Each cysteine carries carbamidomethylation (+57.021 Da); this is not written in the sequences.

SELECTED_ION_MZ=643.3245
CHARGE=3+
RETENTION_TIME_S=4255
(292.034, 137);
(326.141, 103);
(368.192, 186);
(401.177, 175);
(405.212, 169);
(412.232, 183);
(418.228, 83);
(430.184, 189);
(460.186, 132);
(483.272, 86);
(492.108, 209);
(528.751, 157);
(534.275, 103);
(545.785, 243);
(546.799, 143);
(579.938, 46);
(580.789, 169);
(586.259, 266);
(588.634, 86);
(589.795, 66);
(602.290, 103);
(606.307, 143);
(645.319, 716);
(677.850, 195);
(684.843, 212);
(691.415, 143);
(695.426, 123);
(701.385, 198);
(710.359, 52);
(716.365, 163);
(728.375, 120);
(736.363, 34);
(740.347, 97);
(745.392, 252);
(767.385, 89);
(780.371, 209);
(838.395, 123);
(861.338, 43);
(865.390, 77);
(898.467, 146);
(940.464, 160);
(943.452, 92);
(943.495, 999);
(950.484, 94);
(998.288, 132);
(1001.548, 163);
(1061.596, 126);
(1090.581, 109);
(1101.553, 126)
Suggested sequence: FGVSQTFAFPTVYAHQK (confidence 0.90)
Modifications: none; Chemical formula: C92H130N22O24; Monoisotopic mass: 1926.9628 Da; Mass error: -5.8 ppm; Matched intensity: 28%; Bonds covered: 6 of 16; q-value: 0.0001; From protein: Heavy metal efflux pump, CzcA family (Fjoh_3933, A5FCY3); Organism: Flavobacterium johnsoniae; Residues whose order the peaks leave open: F1-F7, P10-T11, V12-Y13, H15-K17
Identified fragments: 943.495 = y8; 745.392 = y6; 545.785 = y9++; 412.232 = y3; 838.395 = b8; 728.375 = y6-NH3; 1090.581 = y9; 602.290 = b6-H2O; 767.385 = b7; 483.272 = y4

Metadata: Species sampled: Flavobacterium johnsoniae. Recorded for this sample: medium: CYE medium. Digested with trypsin. Spectrometer: timsTOF Pro.